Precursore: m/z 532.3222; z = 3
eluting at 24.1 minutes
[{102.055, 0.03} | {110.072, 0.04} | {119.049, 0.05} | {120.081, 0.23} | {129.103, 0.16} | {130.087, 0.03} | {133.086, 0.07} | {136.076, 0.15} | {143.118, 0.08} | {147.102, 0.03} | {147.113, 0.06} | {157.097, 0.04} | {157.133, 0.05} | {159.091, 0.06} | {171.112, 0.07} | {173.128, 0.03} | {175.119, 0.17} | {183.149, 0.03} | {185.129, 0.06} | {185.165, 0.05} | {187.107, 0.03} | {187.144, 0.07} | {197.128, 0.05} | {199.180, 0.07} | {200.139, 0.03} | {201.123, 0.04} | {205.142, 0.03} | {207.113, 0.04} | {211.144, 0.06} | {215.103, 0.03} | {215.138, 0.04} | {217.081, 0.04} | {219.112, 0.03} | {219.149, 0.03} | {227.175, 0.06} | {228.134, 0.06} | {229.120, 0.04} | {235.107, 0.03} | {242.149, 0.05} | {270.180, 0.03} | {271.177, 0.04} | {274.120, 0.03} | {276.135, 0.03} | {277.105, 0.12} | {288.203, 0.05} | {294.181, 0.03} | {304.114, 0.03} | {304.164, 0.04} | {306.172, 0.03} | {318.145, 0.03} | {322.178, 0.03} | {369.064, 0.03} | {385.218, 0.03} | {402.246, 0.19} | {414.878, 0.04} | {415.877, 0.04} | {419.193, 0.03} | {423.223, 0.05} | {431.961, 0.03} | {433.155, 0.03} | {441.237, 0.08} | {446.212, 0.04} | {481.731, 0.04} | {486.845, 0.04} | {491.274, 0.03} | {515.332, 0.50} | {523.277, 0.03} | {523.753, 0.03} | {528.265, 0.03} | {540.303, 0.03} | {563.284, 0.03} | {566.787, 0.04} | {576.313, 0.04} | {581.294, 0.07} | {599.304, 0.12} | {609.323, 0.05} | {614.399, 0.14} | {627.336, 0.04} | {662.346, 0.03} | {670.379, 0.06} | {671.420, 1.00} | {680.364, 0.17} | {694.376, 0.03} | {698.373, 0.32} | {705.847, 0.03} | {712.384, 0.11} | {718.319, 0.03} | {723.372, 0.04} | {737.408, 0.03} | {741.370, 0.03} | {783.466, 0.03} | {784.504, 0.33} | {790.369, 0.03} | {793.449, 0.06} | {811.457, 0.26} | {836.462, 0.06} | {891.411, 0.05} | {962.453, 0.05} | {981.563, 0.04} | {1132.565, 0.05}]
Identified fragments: 102.055 imm. E, 129.103 int. GV-CO, 143.118 int. LG-CO, 157.097 int. GV, 157.133 int. AI-CO, 171.112 int. LG, 175.119 y1, 183.149 int. PL-CO, 185.129 int. AI, 187.144 int. LT-CO, 197.128 b2, 199.180 int. IL-CO, 200.139 int. IN-CO, 211.144 int. PL, 215.138 int. LT, 217.081 int. ES, 227.175 int. IL, 228.134 int. IN, 270.180 int. LGV, 271.177 y2-NH3, 288.203 y2, 385.218 y3-NH3, 402.246 y3, 441.237 int. PLTE, 515.332 y4, 528.265 int. PLTES, 540.303 b5, 599.304 int. PLTESA, 609.323 b6-H2O, 614.399 y5, 627.336 b6, 670.379 a7, 671.420 y6, 680.364 b7-H2O, 698.373 b7, 783.466 a8, 784.504 y7, 793.449 b8-H2O, 811.457 b8, 981.563 b10
Best match: VPLTESAILGVINLR (confidence 99%)
Modified residues: none | Calculated monoisotopic mass: 1593.9454 Da | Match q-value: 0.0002 | From protein: Chemotaxis protein CheW (VC_1402, Q9KS58) | Location: 223-237 | Organism: Vibrio cholerae

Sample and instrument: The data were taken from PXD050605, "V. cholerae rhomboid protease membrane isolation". Species of origin: Vibrio cholerae O1 biovar El Tor str. N16961. Recorded for this sample: strain: N16961; material: membrane fraction; fraction: gel band 10. Protein cleavage by trypsin. Measurements were performed with Orbitrap Fusion Lumos as the instrument.